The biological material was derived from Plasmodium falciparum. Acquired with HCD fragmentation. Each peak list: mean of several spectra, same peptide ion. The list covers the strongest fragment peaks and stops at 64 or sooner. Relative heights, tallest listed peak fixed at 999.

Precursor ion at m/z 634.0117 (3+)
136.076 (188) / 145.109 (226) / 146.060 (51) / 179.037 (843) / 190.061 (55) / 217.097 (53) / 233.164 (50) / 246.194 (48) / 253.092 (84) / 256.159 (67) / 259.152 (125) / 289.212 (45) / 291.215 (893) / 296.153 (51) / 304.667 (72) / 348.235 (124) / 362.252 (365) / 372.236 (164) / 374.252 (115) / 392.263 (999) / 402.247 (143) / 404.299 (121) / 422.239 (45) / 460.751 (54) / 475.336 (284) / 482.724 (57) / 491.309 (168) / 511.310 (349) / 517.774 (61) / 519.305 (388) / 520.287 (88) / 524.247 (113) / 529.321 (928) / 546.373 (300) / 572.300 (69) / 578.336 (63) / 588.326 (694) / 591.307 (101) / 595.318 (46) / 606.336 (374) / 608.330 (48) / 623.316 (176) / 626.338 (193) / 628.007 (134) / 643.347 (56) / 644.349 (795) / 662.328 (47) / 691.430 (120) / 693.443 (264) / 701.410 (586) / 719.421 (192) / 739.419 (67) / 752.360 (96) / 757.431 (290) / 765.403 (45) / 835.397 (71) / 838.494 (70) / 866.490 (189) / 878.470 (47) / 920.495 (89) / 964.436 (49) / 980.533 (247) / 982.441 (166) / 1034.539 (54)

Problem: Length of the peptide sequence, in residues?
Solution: Peptide length = 13 residues.

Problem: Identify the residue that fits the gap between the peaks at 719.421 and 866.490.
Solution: The spacing of 147.069 matches phenylalanine (F), whose residue mass is 147.068.

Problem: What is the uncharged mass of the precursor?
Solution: Neutral mass = 3 × (m/z − 1.00728) = 1899.013 Da.

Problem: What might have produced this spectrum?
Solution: (itraq4)-NLFSLFNYIDHTK(itraq4), 0.99

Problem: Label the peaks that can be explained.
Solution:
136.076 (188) [imm(Y)] / 145.109 (226) [intact tag] / 146.060 (51) [unassigned] / 179.037 (843) [unassigned] / 190.061 (55) [unassigned] / 217.097 (53) [unassigned] / 233.164 (50) [unassigned] / 246.194 (48) [unassigned] / 253.092 (84) [int DH] / 256.159 (67) [y3-H2O 2+] / 259.152 (125) [b1] / 289.212 (45) [unassigned] / 291.215 (893) [y1] / 296.153 (51) [unassigned] / 304.667 (72) [unassigned] / 348.235 (124) [unassigned] / 362.252 (365) [unassigned] / 372.236 (164) [b2] / 374.252 (115) [y2-H2O] / 392.263 (999) [y2] / 402.247 (143) [unassigned] / 404.299 (121) [unassigned] / 422.239 (45) [unassigned] / 460.751 (54) [y6 2+] / 475.336 (284) [unassigned] / 482.724 (57) [unassigned] / 491.309 (168) [a3] / 511.310 (349) [y3-H2O] / 517.774 (61) [y7 2+] / 519.305 (388) [b3] / 520.287 (88) [unassigned] / 524.247 (113) [unassigned] / 529.321 (928) [y3] / 546.373 (300) [unassigned] / 572.300 (69) [unassigned] / 578.336 (63) [a4] / 588.326 (694) [b4-H2O] / 591.307 (101) [y8 2+] / 595.318 (46) [unassigned] / 606.336 (374) [b4] / 608.330 (48) [unassigned] / 623.316 (176) [unassigned] / 626.338 (193) [y4-H2O] / 628.007 (134) [precursor-H2O 3+] / 643.347 (56) [unassigned] / 644.349 (795) [y4] / 662.328 (47) [unassigned] / 691.430 (120) [a5] / 693.443 (264) [unassigned] / 701.410 (586) [b5-H2O] / 719.421 (192) [b5] / 739.419 (67) [y5-H2O] / 752.360 (96) [unassigned] / 757.431 (290) [y5] / 765.403 (45) [unassigned] / 835.397 (71) [unassigned] / 838.494 (70) [a6] / 866.490 (189) [b6] / 878.470 (47) [unassigned] / 920.495 (89) [y6] / 964.436 (49) [unassigned] / 980.533 (247) [b7] / 982.441 (166) [unassigned] / 1034.539 (54) [y7]